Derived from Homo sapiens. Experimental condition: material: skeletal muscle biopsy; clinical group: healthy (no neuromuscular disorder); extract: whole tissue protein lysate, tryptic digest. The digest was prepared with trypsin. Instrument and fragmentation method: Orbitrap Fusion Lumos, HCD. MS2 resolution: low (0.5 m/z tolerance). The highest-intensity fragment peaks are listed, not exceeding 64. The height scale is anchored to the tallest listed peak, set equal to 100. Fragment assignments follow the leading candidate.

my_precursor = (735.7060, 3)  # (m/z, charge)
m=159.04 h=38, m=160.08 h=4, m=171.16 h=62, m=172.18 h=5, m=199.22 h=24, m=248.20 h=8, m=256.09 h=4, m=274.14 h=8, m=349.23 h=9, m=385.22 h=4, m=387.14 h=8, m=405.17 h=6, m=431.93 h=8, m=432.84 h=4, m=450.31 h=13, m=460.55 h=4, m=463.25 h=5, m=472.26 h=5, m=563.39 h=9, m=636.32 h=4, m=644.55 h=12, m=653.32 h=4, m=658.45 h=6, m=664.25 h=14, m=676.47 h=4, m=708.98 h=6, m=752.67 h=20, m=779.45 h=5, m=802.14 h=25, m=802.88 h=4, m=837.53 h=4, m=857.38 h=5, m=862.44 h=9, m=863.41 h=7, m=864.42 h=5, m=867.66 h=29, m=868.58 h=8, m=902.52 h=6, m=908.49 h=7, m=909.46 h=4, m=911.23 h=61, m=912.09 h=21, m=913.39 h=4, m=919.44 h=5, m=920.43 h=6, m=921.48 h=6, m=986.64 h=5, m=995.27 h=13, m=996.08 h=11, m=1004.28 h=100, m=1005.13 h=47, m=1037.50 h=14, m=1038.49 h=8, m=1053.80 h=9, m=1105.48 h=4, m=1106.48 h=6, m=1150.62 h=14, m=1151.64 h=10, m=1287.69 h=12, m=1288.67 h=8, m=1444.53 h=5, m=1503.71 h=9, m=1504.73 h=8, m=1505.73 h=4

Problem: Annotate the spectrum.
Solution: 248.20 y2, 349.23 y3, 450.31 y4, 563.39 y5, 676.47 y6, 779.45 y7, 908.49 y8, 1037.50 y9, 1150.62 y10, 1287.69 y11, 644.55 y11^2, 708.98 y12^2, 1503.71 y13, 752.67 y13^2, 802.14 y14^2, 867.66 y15^2, 911.23 y16^2, 1004.28 y17^2, 1053.80 y18^2, 199.22 b2, 385.22 b3, 472.26 b4, 658.45 y6-18, 171.16 a2, 159.04 immonium W, 909.46 y8 13C, 1038.49 y9 13C, 1151.64 y10 13C, 1288.67 y11 13C, 1504.73 y13 13C

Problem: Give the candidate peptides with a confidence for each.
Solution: VVWSMVSEHLEECIITTTK
Match confidence: high

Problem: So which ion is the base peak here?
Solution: m/z 1004.28 is assigned as y17^2, that is, the last 17 residues (WSMVSEHLEECIITTTK), charge 2+.

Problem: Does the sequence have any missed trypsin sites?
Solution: No site was missed.

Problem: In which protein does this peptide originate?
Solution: Titin (TTN, Q8WZ42), residues 27938 to 27956.